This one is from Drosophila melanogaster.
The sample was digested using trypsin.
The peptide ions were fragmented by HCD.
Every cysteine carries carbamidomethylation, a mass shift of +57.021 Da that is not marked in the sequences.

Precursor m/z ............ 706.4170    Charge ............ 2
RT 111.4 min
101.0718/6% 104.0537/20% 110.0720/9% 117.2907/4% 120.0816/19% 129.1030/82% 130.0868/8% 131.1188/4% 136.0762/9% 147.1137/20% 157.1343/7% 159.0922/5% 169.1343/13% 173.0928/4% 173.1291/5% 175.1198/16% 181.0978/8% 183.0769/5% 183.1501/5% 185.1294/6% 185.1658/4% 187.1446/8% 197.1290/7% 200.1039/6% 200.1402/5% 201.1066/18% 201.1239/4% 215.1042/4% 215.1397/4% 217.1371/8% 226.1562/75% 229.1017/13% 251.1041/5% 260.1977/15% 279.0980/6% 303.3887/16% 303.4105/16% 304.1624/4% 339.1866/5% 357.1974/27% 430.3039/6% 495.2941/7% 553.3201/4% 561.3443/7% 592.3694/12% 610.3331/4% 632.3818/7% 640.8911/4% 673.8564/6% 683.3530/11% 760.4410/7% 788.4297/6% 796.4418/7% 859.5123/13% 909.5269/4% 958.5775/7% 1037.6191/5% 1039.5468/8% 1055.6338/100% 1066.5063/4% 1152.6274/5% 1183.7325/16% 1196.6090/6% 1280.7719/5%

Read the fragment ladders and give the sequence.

With m/z 706.4170 and charge 2+, the precursor has a neutral mass of 1410.819 Da.

In the y series, reading runs from the C-terminus and begins at water plus a proton (19.018):
y1 147.1137: +128.0959 = K
y2 260.1977: +113.0840 = L/I
y4 430.3039: +170.1062 = maybe A + V, or G + L/I; order not shown
y5 561.3443: +131.0404 = M
y6 632.3818: +71.0375 = A
y7 760.4410: +128.0592 = Q
y8 859.5123: +99.0713 = V
y9 958.5775: +99.0652 = V
y10 1055.6338: +97.0563 = P
y11 1183.7325: +128.0987 = K
y12 1280.7719: +97.0394 = P
Going from the last y ion to the whole peptide (MH+): 131.05 = M

b fragments, read from the N-terminus, starting with one proton (1.007):
b2 229.1017: +228.0944 = maybe D + L/I, or E + V, or M + P, or N + N; order not shown
b3 357.1974: +128.0957 = K
b5 553.3201: +196.1227 = maybe P + V; order not shown
b? 1039.5468: +486.2267 = a gap, left open
b? 1152.6274: +113.0806 = L/I
The gap from the last b ion to the whole peptide (MH+, less water) is 241.19, which corresponds to maybe K + L/I; order not shown

Between the cleavages of b 1039.5468 and y 430.3039, by the precursor mass: 57.02 = G

So the match is MPKPVVQAMGILK, and its mass works out to 1410.809 Da. The ladders do not distinguish L from I.

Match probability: 99%
Peak annotations:
  147.1137 y1
  260.1977 y2
  430.3039 y4
  561.3443 y5
  632.3818 y6
  760.4410 y7
  859.5123 y8
  958.5775 y9
  1055.6338 y10
  1183.7325 y11
  592.3694 y11^2+
  1280.7719 y12
  640.8911 y12^2+
  229.1017 b2
  357.1974 b3
  553.3201 b5
  1039.5468 b10
  1152.6274 b11
  129.1030 y1-H2O
  130.0868 y1-NH3
  339.1866 b3-H2O
  201.1066 a2
  169.1343 internal PV-CO
  197.1290 internal PV
  200.1039 internal QA
  226.1562 internal PK
  495.2941 internal PVVQA
  101.0718 immonium Q
  104.0537 immonium M